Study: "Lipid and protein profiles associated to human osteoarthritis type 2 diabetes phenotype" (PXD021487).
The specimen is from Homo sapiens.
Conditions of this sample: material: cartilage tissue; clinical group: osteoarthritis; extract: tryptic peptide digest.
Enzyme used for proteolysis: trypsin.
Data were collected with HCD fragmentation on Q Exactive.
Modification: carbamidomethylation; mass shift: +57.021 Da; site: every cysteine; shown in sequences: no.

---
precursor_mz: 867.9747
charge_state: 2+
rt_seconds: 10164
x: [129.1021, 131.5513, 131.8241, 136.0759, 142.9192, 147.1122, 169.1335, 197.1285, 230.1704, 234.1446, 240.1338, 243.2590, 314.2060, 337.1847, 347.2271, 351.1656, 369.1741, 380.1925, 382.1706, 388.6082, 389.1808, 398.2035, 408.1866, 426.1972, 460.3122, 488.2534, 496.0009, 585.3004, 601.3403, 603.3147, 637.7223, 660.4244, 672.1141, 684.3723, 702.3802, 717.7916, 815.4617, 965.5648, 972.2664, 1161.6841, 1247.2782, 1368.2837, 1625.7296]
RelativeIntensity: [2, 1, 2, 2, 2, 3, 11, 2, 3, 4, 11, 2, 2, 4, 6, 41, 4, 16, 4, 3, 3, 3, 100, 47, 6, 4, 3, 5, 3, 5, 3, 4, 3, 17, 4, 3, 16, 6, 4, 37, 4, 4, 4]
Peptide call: QGVTGMPVSAFTVILSK [90%]
Calculated monoisotopic mass: 1733.9386 Da; Error: -2.2 ppm; Cleavages seen: 7 of 16; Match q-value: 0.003; Protein: Collagen alpha-1(X) chain (COL10A1, Q03692); Residues the ladder does not order: Q1-M6, P7-V8, S9-F11, T12-V13
Fragment assignments:
129.1021  y1-H2O+
147.1122  y1+
234.1446  y2+
314.2060  internal TVI
347.2271  y3+
369.1741  b4-NH3+
389.1808  internal VTGM
426.1972  b5-NH3+
460.3122  y4+
603.3147  internal PVSAFT
660.4244  y6+
965.5648  y9+
1161.6841  y11+